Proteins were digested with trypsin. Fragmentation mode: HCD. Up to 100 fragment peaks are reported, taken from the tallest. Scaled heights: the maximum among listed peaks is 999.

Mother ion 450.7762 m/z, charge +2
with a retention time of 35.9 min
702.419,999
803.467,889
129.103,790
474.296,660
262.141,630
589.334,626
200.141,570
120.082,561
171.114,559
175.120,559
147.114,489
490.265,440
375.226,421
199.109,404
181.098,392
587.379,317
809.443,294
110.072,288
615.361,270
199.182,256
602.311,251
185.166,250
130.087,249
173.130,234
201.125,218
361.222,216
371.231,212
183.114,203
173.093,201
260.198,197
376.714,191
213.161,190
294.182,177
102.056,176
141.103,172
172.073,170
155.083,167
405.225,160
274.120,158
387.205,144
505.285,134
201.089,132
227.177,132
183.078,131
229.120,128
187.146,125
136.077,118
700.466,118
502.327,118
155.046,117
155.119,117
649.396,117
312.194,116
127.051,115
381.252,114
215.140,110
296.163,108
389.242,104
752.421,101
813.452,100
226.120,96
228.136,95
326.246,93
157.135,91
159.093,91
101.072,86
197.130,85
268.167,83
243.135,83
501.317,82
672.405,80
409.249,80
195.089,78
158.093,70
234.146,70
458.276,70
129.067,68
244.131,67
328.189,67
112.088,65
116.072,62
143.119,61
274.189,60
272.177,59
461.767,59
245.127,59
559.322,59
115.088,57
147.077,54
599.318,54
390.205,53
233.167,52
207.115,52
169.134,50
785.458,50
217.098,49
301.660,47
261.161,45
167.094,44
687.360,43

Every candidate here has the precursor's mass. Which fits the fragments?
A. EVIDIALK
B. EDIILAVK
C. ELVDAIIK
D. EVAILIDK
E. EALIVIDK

E, namely EALIVIDK.

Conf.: near certain
Fragment annotation: [(102.06, "a1"), (129.10, "y1-H2O"), (130.09, "y1-NH3"), (147.11, "y1"), (173.09, "a2"), (183.08, "b2-H2O"), (201.09, "b2"), (244.13, "y2-H2O"), (262.14, "y2"), (296.16, "b3-H2O"), (375.23, "y3"), (409.25, "b4-H2O"), (474.30, "y4"), (587.38, "y5"), (700.47, "y6")]